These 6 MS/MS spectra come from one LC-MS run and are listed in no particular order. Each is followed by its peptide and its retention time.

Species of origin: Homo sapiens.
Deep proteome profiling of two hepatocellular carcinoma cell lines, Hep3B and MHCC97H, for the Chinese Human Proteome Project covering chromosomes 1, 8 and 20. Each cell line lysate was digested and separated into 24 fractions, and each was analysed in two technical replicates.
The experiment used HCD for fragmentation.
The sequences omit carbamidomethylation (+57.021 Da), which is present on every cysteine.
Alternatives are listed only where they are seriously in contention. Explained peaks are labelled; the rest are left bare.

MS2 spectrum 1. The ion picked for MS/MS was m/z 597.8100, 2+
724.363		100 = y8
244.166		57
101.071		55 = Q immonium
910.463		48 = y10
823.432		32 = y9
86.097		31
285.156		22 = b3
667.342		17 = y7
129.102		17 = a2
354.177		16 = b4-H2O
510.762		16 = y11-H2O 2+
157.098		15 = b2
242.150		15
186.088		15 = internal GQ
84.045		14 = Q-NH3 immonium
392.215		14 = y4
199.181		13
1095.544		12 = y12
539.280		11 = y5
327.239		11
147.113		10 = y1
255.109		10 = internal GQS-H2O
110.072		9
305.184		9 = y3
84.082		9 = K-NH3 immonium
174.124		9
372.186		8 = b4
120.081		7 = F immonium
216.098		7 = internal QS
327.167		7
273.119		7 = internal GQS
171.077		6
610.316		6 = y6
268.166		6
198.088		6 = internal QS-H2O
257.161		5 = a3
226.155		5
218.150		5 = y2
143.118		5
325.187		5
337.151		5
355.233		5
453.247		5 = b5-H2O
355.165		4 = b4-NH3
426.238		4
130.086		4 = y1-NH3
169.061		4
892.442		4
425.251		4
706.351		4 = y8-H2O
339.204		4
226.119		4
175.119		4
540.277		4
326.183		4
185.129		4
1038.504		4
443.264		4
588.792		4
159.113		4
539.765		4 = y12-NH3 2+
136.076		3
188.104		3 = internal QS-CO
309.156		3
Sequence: VGQSVGGAFSSAK
ID confidence: 99%
Eluted at 18.0 min

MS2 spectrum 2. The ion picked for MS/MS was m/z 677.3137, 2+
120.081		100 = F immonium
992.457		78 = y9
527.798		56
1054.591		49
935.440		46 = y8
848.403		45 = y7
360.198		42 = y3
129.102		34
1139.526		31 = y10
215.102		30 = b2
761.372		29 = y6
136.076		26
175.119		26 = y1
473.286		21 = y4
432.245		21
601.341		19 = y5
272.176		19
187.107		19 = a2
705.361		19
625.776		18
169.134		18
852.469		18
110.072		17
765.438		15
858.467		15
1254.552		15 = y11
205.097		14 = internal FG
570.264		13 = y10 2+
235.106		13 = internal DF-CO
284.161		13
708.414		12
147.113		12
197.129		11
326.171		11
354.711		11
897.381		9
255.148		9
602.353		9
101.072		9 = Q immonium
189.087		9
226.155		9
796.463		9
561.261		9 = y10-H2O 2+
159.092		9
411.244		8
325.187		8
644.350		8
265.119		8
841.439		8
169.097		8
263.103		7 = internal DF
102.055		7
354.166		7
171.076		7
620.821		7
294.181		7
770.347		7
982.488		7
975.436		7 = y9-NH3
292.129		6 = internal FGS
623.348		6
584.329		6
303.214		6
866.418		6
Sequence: VDFGSSCQLGQR
ID confidence: 99%
Eluted at 21.6 min

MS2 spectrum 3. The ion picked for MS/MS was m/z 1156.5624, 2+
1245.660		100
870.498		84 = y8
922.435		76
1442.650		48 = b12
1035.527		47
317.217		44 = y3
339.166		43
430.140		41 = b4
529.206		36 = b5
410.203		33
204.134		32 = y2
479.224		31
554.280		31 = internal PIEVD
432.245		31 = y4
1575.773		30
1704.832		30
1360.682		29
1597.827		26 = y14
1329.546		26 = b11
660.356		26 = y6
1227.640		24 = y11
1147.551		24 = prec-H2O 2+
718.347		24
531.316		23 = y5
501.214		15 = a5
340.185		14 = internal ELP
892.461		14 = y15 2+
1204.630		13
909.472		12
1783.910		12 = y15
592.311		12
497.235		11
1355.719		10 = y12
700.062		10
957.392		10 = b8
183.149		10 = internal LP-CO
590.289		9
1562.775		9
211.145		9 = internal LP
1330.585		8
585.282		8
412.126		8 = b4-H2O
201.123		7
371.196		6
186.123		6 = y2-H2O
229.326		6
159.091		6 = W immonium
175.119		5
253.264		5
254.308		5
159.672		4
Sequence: [Gln->pyro-Glu]-QCTGVWNQKDELPIEVDLGK
ID confidence: 99%
Eluted at 43.7 min

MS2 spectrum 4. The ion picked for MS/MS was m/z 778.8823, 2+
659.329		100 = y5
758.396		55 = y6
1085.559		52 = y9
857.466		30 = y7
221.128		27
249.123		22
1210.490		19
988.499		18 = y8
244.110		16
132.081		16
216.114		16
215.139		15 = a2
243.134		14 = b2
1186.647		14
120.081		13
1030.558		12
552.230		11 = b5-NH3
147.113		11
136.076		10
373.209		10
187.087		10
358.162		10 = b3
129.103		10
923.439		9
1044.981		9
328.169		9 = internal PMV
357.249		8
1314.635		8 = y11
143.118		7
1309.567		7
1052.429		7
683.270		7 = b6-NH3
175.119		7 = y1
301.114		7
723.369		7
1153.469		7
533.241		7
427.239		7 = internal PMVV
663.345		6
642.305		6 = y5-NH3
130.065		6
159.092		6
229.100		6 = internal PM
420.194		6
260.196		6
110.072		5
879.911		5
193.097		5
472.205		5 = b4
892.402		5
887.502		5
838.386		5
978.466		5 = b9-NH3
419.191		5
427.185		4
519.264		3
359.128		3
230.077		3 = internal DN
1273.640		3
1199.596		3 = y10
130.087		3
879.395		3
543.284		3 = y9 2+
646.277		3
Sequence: IEDNPMVVPLCNR
ID confidence: 99%
Eluted at 30.3 min

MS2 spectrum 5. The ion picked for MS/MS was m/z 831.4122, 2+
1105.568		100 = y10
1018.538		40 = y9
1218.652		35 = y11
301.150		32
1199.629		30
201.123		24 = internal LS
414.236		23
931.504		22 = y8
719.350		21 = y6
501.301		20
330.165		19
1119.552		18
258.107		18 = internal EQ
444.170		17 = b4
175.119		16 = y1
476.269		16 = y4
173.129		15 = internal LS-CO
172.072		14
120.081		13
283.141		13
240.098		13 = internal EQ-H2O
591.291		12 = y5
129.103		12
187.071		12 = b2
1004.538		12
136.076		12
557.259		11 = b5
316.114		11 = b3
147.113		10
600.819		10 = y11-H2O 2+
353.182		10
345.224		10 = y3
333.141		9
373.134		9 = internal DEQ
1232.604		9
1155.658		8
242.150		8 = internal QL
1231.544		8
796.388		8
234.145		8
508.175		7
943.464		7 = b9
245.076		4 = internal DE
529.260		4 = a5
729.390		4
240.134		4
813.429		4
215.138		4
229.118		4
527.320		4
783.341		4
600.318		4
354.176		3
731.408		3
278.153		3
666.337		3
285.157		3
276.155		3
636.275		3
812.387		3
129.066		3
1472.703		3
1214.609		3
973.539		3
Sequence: ADEQLSSVIQDMAVR
ID confidence: 99%
Eluted at 40.9 min

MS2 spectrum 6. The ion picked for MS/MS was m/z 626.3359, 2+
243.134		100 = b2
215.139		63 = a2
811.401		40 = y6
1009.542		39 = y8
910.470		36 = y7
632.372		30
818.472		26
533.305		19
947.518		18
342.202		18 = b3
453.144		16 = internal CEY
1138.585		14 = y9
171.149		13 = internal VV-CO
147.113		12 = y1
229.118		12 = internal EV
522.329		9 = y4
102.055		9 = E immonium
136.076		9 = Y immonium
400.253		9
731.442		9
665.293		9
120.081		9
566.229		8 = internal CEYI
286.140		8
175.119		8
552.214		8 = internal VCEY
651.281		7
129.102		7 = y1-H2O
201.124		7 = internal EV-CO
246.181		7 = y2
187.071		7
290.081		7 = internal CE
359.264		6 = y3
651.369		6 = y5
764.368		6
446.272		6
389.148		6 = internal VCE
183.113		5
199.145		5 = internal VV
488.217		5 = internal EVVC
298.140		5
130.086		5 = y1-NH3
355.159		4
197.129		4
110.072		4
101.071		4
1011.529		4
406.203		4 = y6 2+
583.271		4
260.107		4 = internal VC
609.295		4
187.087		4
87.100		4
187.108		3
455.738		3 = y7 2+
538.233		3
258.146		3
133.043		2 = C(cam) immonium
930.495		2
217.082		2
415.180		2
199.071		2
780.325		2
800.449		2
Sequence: IEVVCEYIVK
ID confidence: 99%
Eluted at 30.9 min